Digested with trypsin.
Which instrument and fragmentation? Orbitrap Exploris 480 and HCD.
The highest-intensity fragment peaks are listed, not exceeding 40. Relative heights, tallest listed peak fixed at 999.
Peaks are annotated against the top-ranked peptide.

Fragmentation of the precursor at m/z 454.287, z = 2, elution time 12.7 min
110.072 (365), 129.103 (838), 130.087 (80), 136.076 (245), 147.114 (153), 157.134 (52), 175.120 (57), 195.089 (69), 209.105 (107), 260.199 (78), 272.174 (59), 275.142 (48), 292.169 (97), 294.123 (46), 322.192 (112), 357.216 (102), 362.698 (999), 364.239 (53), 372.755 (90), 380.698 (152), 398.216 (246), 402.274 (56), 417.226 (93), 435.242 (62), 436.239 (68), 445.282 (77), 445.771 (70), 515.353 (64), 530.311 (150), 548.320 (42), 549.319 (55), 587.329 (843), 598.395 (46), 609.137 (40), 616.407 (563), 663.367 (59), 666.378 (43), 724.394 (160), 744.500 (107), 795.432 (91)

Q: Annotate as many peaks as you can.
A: y1 +K (147.114), y2 +L (260.199), y4 +AA (402.274), y5 +L (515.353), y6 +T (616.407), y7 +K (744.500), y7++ (372.755), b2 +YK (292.169), y1-H2O (129.103), y1-NH3 (130.087), y6-H2O (598.395), y7-NH3++ (364.239), b2-NH3 (275.142), p-H2O++ (445.282), p-NH3++ (445.771), int. TLAA (357.216), immonium Y (136.076)

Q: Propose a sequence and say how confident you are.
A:
#1 YKTLAALK 99%

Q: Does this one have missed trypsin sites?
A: The enzyme failed to cut after K2, giving a count of 1.

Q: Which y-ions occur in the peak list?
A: y1, y2, y4, y5, y6 and y7.

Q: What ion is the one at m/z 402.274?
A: What appears at m/z 402.274 is y4, namely the last 4 residues (AALK), charge 1+.

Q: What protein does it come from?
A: Glycosyl transferase (C3Y92_14520, A0A4P6HMF7, Solidesulfovibrio carbinolicus), residues 668 to 675.